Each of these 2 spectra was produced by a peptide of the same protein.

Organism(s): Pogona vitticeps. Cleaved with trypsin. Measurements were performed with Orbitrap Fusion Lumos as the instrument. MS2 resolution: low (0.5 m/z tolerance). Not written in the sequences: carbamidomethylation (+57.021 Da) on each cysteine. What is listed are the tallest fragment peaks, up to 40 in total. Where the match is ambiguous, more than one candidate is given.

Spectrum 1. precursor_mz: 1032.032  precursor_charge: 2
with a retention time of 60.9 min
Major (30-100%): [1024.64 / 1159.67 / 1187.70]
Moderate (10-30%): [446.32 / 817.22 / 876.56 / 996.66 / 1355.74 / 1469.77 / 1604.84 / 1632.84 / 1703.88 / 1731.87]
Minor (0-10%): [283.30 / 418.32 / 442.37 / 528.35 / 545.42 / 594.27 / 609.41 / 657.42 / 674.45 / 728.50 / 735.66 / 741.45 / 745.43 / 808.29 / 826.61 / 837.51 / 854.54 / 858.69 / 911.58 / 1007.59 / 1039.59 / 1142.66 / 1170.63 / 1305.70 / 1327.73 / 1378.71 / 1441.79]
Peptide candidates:
  GRLDNGQLGLYPANYVEAI | almost certain, 99%
Matched peaks:
| m/z | ion |
|---|---|
| 1187.70 | b11 |
| 1159.67 | a11 |
| 1024.64 | b10 |
| 1469.77 | b14 |
| 817.22 | b15++ |
| 996.66 | a10 |
| 1355.74 | b13 |
| 1632.84 | b15 |
| 876.56 | y8 |
| 1731.87 | b16 |
| 1703.88 | a16 |
| 1604.84 | y15-NH3 |
| 854.54 | b8 |
| 911.58 | b9 |
| 741.45 | b7 |
| 1327.73 | a13 |
| 826.61 | a8 |
| 1039.59 | y9 |
| 1170.63 | b11-NH3 |
| 735.66 | b14++ |
| 1305.70 | y12-NH3 |
| 442.37 | b4 |
| 528.35 | a5 |
| 1441.79 | a14 |
| 837.51 | b8-NH3 |
| 1007.59 | b10-NH3 |

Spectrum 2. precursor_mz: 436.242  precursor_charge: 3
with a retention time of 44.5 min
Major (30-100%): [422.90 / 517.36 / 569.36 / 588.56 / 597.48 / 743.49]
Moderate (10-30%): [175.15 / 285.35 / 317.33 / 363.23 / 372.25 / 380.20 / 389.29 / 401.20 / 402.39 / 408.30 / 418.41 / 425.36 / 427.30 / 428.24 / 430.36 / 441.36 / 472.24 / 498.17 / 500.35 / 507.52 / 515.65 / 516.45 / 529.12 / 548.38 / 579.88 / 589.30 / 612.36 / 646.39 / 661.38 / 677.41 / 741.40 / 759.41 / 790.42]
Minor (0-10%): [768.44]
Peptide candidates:
  IYRDLEQTIR | almost certain, 99%
Matched peaks:
| m/z | ion |
|---|---|
| 597.48 | y9++ |
| 588.56 | y9-H2O++ |
| 517.36 | y4 |
| 380.20 | y6++ |
| 389.29 | y3 |
| 175.15 | y1 |
| 759.41 | y6 |
| 548.38 | b4 |
| 661.38 | b5 |
| 790.42 | b6 |
| 500.35 | y4-NH3 |
| 430.36 | precursor-H2O+++ |
| 372.25 | y3-NH3 |
| 646.39 | y5 |

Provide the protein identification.
Protein kinase C and casein kinase substrate in neurons protein 1 isoform X1 (PACSIN1, A0ABM5G786).

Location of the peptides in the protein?
IYRDLEQTIR (267-276), GRLDNGQLGLYPANYVEAI (427-445).

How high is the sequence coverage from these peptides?
In residues: 29 of 445, or 7%.